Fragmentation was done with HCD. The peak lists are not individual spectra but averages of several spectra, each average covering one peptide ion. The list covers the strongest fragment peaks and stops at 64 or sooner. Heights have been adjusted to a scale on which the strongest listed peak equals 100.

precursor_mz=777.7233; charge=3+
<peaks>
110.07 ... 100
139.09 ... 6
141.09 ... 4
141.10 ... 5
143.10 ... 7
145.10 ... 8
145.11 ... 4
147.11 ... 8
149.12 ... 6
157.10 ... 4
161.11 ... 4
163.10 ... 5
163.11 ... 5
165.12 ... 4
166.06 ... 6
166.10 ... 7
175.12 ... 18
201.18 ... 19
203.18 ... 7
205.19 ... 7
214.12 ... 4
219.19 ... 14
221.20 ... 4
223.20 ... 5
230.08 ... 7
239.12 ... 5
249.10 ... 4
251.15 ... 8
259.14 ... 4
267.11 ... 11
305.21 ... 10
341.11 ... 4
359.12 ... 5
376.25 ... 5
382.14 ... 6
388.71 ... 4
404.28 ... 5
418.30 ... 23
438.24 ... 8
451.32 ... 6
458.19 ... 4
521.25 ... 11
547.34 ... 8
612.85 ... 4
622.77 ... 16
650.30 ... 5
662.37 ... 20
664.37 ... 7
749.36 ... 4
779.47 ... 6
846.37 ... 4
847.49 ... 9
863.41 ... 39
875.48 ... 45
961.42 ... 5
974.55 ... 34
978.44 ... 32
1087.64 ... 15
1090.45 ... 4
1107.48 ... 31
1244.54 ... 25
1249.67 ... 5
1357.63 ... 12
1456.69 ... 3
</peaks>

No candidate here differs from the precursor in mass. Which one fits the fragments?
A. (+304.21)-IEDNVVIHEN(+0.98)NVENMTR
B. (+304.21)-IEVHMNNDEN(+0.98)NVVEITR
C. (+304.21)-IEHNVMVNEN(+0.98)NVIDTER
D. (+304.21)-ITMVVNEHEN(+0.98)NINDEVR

Final answer: A, (+304.21)-IEDNVVIHEN(+0.98)NVENMTR. Matching the b and y ions to the spectrum gives 18 for A, 3 for B, 3 for C and 2 for D.

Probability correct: 0.98
Matched peaks: 110.07 is Imm-H | 175.12 is y1 | 214.12 is internal NV | 230.08 is internal DN | 239.12 is internal HE-CO | 249.10 is internal HE-H2O | 251.15 is internal IH | 259.14 is y2-NH3 | 267.11 is internal HE | 305.21 is cleaved tag | 341.11 is internal EDN-H2O | 359.12 is internal EDN | 382.14 is internal HEN(+0.98) | 418.30 is b1 | 458.19 is internal EDNV | 521.25 is y4 | 547.34 is b2 | 612.85 is b8²⁺ | 622.77 is y10²⁺ | 650.30 is y5 | 662.37 is b3 | 749.36 is y6 | 847.49 is a5 | 863.41 is y7 | 875.48 is b5 | 961.42 is y8-NH3 | 974.55 is b6 | 978.44 is y8 | 1087.64 is b7 | 1090.45 is y9-NH3 | 1107.48 is y9 | 1244.54 is y10 | 1357.63 is y11 | 1456.69 is y12